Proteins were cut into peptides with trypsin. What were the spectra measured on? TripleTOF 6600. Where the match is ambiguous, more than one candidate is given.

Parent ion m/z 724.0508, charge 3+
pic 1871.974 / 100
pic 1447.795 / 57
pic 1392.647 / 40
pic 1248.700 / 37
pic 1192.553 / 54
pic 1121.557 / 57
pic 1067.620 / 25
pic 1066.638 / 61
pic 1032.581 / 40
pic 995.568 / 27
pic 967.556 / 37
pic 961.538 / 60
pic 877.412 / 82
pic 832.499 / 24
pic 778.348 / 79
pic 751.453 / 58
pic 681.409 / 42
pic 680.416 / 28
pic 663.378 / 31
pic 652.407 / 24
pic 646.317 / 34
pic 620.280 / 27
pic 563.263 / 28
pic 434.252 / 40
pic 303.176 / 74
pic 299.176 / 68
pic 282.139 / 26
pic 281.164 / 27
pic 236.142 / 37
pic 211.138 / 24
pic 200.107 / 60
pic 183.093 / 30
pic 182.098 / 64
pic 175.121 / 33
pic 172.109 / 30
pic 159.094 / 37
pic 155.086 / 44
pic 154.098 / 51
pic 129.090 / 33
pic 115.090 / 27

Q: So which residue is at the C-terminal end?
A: Arginine, symbol R.

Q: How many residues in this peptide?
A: Residue count: 20.

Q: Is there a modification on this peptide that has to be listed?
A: No modifications to list.

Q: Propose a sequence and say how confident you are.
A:
#1 QAVPLIRAEAPFVGTGMEQR [0.99]

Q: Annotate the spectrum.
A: 1871.974 [y17] | 877.412 [y8] | 778.348 [y7] | 303.176 [y2] | 299.176 [b3] | 961.538 [b9-NH3] | 200.107 [b2] | 1121.557 [y10] | 1032.581 [b10-NH3] | 1392.647 [y13] | 175.121 [y1] | 172.109 [a2] | 563.263 [y4] | 281.164 [b3-H2O] | 620.280 [y5] | 282.139 [y4^2] | 832.499 [b8-NH3]